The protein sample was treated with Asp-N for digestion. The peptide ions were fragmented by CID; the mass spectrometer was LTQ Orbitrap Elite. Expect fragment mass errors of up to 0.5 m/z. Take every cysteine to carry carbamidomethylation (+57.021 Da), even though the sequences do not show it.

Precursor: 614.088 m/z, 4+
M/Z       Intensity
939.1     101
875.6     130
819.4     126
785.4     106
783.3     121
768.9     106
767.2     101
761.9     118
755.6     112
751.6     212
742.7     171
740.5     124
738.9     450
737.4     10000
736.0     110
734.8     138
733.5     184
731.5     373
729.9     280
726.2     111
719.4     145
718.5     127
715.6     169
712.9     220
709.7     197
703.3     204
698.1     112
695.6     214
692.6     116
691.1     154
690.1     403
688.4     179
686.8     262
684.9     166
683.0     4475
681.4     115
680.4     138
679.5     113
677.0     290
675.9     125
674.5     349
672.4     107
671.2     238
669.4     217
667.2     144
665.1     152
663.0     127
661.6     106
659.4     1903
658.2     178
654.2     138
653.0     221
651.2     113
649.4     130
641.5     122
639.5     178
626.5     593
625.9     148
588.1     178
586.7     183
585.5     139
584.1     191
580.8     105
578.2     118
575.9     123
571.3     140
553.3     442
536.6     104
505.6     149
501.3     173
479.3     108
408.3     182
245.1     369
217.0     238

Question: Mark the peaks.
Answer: y12++ at 703.3 | y17+++ at 659.4 | y18+++ +A at 683.0 | y19+++ +Y at 737.4 | b2 +DE at 245.1 | y6-H2O at 669.4 | a2 at 217.0

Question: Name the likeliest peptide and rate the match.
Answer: DEYAVTQLKEFEGKKLVNITK (very strong)

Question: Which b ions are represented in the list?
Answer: b2.

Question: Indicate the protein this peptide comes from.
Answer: Heat shock protein 90 homolog (swo1, P41887), residues 501 to 521.